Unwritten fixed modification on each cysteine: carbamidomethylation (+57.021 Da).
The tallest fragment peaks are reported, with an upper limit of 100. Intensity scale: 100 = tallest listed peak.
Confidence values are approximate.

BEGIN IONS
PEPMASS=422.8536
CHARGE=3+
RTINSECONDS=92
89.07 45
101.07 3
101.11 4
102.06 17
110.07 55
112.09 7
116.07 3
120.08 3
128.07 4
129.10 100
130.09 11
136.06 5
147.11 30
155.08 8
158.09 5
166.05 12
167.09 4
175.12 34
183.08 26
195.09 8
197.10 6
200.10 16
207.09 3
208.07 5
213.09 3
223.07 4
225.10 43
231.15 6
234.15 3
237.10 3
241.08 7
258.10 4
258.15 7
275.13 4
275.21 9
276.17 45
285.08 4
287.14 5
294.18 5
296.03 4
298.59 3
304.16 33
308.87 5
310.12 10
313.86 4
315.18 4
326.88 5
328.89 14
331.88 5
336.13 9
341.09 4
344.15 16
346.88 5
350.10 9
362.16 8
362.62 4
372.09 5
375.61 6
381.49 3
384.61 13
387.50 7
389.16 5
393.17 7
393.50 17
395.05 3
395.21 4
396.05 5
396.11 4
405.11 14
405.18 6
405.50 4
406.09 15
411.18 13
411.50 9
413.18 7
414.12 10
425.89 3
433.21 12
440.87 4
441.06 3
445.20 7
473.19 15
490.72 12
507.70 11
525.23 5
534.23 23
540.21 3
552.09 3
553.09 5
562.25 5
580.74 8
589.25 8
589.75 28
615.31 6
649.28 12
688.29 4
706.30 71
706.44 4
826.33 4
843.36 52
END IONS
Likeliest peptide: AQSHHGSEEER
Probability correct: 99%
Competing matches: none close
Mods: none
Elemental formula: C49H75N19O21
Backbone bonds with an ion: 9 of 10
Observed mass: 1265.539 Da
Ions assigned: Imm-Q (101.07) | Imm-E (102.06) | Imm-H (110.07) | Imm-R-NH3 (112.09) | y1-NH3 (158.09) | y1 (175.12) | b2-NH3 (183.08) | b2 (200.10) | b3 (287.14) | y2 (304.16) | SHH-H2O internal (344.15) | SHH internal (362.16) | y7-H2O^2+ (413.18) | y3 (433.21) | b9-H2O^2+ (473.19) | y8^2+ (490.72) | y9-H2O^2+ (525.23) | y9^2+ (534.23) | y4 (562.25) | y10-H2O^2+ (589.25) | y10-NH3^2+ (589.75) | y5 (649.28) | y6 (706.30) | y7-NH3 (826.33) | y7 (843.36)

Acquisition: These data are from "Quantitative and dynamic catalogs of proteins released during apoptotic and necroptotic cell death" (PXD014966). Species: Homo sapiens. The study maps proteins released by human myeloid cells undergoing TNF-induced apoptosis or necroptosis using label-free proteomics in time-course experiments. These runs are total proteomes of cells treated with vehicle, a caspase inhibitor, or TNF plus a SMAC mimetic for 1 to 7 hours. Recorded for this sample: time: 7 h; method: label-free. The proteins had been digested by trypsin. For these spectra the fragmentation method was HCD.